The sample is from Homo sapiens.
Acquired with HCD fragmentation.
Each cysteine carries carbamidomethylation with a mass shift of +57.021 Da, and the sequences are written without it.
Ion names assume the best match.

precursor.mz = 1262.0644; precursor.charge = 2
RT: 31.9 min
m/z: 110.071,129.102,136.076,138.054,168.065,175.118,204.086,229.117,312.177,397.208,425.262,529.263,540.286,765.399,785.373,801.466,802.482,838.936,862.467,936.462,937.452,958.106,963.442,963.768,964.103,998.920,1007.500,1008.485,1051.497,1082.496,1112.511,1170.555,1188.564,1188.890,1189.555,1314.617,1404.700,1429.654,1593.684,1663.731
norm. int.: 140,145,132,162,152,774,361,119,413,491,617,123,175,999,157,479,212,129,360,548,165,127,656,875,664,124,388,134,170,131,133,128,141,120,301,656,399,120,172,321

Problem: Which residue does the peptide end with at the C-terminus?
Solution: R (arginine).

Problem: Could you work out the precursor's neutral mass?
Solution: 2522.114 Da, where the mass equals 2 times (m/z − 1.00728).

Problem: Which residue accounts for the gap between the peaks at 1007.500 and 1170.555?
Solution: gap=163.055; residue=tyrosine (Y); residue mass=163.063

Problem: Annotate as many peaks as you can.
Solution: 175.118 y1 | 312.177 y2 | 425.262 y3 | 540.286 y4 | 765.399 y6 | 936.462 y8 | 1007.500 y9 | 1170.555 y10 | 1314.617 y12 | 1429.654 y13 | 229.117 b2 | 397.208 b4-H2O | 110.071 imm. H | 136.076 imm. Y

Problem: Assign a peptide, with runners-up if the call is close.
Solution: IDVSINECYDGSYAGNPQDIHR
Confidence in the match: 0.99

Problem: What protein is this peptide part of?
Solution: Polycomb protein SUZ12 (SUZ12, Q15022), residues 487 to 508.